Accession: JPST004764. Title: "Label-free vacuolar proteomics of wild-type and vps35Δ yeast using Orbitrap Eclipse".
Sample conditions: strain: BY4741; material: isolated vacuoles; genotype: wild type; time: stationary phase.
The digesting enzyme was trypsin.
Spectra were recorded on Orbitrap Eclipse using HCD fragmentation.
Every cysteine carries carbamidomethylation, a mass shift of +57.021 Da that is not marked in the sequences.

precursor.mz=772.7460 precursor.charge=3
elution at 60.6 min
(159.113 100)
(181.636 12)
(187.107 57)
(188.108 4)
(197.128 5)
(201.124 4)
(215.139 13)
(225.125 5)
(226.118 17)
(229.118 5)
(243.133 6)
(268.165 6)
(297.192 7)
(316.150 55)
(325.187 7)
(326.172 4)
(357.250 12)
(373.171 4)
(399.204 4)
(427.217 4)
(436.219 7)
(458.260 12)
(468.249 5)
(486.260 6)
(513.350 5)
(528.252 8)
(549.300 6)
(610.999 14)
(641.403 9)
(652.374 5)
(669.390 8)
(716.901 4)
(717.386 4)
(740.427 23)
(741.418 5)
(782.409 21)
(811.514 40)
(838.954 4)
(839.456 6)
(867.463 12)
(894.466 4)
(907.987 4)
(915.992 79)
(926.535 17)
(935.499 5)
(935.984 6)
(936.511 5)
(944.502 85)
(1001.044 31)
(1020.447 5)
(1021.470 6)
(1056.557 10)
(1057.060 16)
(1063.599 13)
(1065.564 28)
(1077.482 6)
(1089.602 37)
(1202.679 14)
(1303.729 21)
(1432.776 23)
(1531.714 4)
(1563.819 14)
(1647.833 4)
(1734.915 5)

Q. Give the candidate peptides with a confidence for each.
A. SVELGPGLMETIYDGIQRPLK - 99%

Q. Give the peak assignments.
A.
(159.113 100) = a2
(181.636 12) = ?
(187.107 57) = b2
(188.108 4) = ?
(197.128 5) = int. TI-H2O
(201.124 4) = int. VE-CO
(215.139 13) = int. TI
(225.125 5) = int. EL-H2O
(226.118 17) = ?
(229.118 5) = int. VE
(243.133 6) = int. EL
(268.165 6) = int. LGP
(297.192 7) = ?
(316.150 55) = b3
(325.187 7) = int. LGPG
(326.172 4) = ?
(357.250 12) = y3
(373.171 4) = ?
(399.204 4) = int. PGLM
(427.217 4) = ?
(436.219 7) = ?
(458.260 12) = a5
(468.249 5) = b5-H2O
(486.260 6) = b5
(513.350 5) = y4
(528.252 8) = ?
(549.300 6) = ?
(610.999 14) = ?
(641.403 9) = y5
(652.374 5) = y11++
(669.390 8) = ?
(716.901 4) = ?
(717.386 4) = ?
(740.427 23) = ?
(741.418 5) = ?
(782.409 21) = y13++
(811.514 40) = y7
(838.954 4) = y14++
(839.456 6) = y14++ iso1
(867.463 12) = y15++
(894.466 4) = ?
(907.987 4) = ?
(915.992 79) = y16++
(926.535 17) = y8
(935.499 5) = y17-H2O++
(935.984 6) = y17-NH3++
(936.511 5) = ?
(944.502 85) = y17++
(1001.044 31) = y18++
(1020.447 5) = ?
(1021.470 6) = ?
(1056.557 10) = y19-H2O++
(1057.060 16) = y19-NH3++
(1063.599 13) = ?
(1065.564 28) = y19++
(1077.482 6) = ?
(1089.602 37) = y9
(1202.679 14) = y10
(1303.729 21) = y11
(1432.776 23) = y12
(1531.714 4) = ?
(1563.819 14) = y13
(1647.833 4) = ?
(1734.915 5) = ?

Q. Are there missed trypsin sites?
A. Missed sites: 0.

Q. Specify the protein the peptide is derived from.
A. V-type proton ATPase catalytic subunit A (VMA1, P17255), residues 94 to 114.

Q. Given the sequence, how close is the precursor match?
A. Theory gives m/z 772.7471; the error is then -1.4 ppm.

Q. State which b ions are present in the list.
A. b2, b3 and b5.